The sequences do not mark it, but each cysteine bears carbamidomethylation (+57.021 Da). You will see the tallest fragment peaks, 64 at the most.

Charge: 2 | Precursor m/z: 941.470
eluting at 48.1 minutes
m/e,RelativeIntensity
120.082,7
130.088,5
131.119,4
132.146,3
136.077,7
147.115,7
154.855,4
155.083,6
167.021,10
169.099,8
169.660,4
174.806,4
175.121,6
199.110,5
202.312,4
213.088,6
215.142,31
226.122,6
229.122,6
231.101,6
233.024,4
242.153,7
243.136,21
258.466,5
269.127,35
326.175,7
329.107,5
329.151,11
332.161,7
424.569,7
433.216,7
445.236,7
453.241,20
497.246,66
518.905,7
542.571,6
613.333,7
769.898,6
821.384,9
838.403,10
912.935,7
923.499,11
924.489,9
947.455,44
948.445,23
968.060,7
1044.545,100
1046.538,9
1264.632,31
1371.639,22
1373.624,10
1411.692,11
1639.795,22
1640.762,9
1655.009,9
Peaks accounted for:
y1 147.115
y10 1044.545
y12 1264.632
y13 1411.692
y15 1639.795
b2 243.136
b7 838.403
y1-NH3 130.088
b4-H2O 453.241
a2 215.142
int. GAL 242.153
imm. F 120.082
imm. Y 136.077
Leading candidate: EILDFGYPQNSETGALK 90%
PTMs: none
Share of listed intensity explained: 39%
Taxon: Homo sapiens
Neutral mass: 1880.925 Da
Order not shown by the fragments: E1-I2, L3-D4, G6-Y7, P8-L16

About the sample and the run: The material is from Homo sapiens. Fragmented using HCD.